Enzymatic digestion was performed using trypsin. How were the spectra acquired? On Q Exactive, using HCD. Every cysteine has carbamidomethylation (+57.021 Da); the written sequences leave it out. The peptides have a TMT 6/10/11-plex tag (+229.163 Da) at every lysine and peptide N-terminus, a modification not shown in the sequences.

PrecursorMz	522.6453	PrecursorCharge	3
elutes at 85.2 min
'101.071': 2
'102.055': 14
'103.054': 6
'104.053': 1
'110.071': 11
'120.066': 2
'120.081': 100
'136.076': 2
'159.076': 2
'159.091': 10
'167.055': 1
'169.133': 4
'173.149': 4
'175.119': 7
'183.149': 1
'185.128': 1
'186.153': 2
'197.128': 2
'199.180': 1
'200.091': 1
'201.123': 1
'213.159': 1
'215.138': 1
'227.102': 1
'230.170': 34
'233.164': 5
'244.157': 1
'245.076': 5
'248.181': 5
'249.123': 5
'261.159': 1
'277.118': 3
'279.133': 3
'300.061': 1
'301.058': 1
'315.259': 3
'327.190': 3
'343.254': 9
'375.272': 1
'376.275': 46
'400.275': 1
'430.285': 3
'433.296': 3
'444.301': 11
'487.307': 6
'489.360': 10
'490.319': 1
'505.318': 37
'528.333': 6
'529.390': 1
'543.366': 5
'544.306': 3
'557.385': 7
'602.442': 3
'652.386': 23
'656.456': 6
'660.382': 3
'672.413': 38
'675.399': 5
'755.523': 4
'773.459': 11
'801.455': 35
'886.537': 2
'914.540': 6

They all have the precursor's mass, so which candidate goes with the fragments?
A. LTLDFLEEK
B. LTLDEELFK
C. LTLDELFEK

C, which is LTLDELFEK. How many b and y ions does each candidate match? 6 for A, 6 for B and 9 for C.

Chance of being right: 99%
Annotation: E immonium (102.055) | F immonium (120.081) | int. TL-H2O (197.128) | int. TL (215.138) | tag ion (230.170) | int. LF-CO (233.164) | y2-H2O^2+ (244.157) | int. DE (245.076) | int. FE-CO (249.123) | int. LF (261.159) | int. FE (277.118) | a1 (315.259) | b1 (343.254) | y1 (376.275) | b2 (444.301) | y2-H2O (487.307) | y2 (505.318) | a3 (529.390) | b3 (557.385) | y3 (652.386) | b4 (672.413) | a5 (773.459) | b5 (801.455) | b6 (914.540)